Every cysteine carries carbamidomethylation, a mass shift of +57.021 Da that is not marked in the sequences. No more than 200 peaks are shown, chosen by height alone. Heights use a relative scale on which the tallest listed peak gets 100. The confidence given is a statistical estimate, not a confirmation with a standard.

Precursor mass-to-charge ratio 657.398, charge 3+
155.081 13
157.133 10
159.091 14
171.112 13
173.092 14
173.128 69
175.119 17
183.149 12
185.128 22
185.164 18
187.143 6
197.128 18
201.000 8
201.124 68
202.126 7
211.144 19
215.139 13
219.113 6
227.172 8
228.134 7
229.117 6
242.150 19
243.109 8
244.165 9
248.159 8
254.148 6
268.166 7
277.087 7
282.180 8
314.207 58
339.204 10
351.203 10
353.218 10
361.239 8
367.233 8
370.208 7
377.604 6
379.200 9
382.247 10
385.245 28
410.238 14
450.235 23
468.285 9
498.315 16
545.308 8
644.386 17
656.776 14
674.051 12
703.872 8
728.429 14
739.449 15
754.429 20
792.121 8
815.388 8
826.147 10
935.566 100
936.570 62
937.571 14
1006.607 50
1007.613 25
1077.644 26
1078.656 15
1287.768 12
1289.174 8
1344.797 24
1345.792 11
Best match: SLLALQGPLAAPVLQHLTK
Estimated confidence: high
Mods: none
Elemental formula: C91H156N24O24
Monoisotopic mass: 1969.1724 Da
Matched intensity: 72%
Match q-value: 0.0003
Fragment annotation: 155.081 internal GP | 157.133 internal LA-CO | 173.128 a2+ | 183.149 internal PL-CO | 185.128 internal LA | 187.143 internal LT-CO | 197.128 internal PV | 201.124 b2+ | 202.126 b2+ isotope | 211.144 internal PL | 215.139 internal LT | 242.150 internal LQ | 248.159 y2+ | 268.166 internal GPL | 282.180 internal PLA | 314.207 b3+ | 339.204 internal GPLA | 353.218 internal PLAA | 361.239 y3+ | 367.233 b4-H2O+ | 370.208 internal ALQG | 385.245 b4+ | 468.285 y8++ | 644.386 y12++ | 728.429 y14-NH3++ | 739.449 y6+ | 935.566 y8+ | 936.570 y8+ isotope | 937.571 y8+ 2nd isotope | 1006.607 y9+ | 1007.613 y9+ isotope | 1077.644 y10+ | 1078.656 y10+ isotope | 1287.768 y12+ | 1344.797 y13+ | 1345.792 y13+ isotope

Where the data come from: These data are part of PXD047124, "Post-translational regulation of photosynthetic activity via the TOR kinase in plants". The biological material was derived from Nicotiana benthamiana. Sample conditions: material: leaf; treatment: biotin labelling; time: 30 min; extract: streptavidin enrichment of biotinylated proteins. Cleavage enzyme: trypsin. Fragment spectra were generated by HCD and measured on Q Exactive.